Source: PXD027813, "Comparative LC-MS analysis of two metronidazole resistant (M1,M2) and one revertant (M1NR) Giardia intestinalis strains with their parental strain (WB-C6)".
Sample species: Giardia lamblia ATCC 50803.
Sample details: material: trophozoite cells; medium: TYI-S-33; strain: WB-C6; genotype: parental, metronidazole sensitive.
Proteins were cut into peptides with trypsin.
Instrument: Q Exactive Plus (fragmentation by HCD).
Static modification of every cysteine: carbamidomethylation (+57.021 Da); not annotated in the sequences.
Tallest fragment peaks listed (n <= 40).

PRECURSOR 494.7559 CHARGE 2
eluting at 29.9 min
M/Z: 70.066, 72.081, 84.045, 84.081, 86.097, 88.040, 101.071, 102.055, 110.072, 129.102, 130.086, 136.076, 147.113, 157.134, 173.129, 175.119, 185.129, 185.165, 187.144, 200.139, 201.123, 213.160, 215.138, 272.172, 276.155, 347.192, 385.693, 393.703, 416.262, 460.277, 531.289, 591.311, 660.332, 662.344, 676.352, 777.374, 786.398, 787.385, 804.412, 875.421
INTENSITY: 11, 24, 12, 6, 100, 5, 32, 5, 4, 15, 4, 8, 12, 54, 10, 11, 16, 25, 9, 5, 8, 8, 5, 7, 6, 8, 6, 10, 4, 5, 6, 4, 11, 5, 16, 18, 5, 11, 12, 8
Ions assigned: 175.119 [y_1 +R], 416.262 [y_3 +LQ], 531.289 [y_4 +D], 660.332 [y_5 +E], 875.421 [y_7 +SQ], 201.123 [b_2 +LS], 385.693 [y_6-H2O^2], 173.129 [a_2], 84.045 [immonium E-H2O], 86.097 [immonium L/I], 88.040 [immonium D], 101.071 [immonium Q], 102.055 [immonium E]
Best candidate: LSQEDLQR
Probability: 95%
Modified residues: none
Elemental formula: C40H69N13O16
Monoisotopic mass: 987.4985 Da
Neutral mass: 987.497 Da
Peptide ends: one end was not made by the enzyme
Order not shown by the fragments: L6-Q7